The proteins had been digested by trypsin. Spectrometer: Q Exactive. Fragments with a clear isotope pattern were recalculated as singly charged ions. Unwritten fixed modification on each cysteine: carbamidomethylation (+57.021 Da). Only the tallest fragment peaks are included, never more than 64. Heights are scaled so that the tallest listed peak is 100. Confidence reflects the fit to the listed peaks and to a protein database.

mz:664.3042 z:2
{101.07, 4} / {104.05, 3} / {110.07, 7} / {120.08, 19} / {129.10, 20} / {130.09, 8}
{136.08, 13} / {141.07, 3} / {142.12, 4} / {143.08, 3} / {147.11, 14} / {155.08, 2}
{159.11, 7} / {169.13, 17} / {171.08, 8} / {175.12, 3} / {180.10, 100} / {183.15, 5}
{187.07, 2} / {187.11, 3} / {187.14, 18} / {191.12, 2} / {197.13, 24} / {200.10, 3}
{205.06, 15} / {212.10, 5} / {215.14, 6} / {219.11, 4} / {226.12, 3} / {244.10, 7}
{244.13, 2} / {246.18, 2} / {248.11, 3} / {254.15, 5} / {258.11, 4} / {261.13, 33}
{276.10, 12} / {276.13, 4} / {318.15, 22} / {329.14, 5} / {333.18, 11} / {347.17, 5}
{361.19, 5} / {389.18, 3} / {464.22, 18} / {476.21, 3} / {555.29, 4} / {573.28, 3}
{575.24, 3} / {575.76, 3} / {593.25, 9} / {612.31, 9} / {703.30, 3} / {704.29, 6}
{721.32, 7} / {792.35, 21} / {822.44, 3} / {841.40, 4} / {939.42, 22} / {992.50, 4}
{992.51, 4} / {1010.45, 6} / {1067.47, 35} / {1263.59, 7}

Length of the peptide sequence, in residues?
It contains 12 residues.

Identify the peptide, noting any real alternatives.
  LM[+15.9949]GAFAQEMADK, probability 99%

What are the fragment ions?
101.07 immonium Q, 104.05 immonium M, 120.08 immonium F, 129.10 y1-H2O+, 130.09 y1-NH3+, 147.11 y1+, 197.13 b2-CH4SO+, 244.13 y2-H2O+, 254.15 b3-CH4SO+, 276.10 internal M[+15.9949]GA, 276.13 internal GAF, 318.15 b3+, 329.14 internal AQE, 333.18 y3+, 347.17 internal FAQ, 361.19 a4+, 389.18 b4+, 464.22 y4+, 476.21 internal FAQE, 593.25 y5+, 703.30 y6-H2O+, 704.29 y6-NH3+, 721.32 y6+, 792.35 y7+, 939.42 y8+, 1010.45 y9+, 1067.47 y10+

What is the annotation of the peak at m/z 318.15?
Ion: b3+. m/z: 318.15. Corresponds to the first 3 residues (LMG), charge 1+.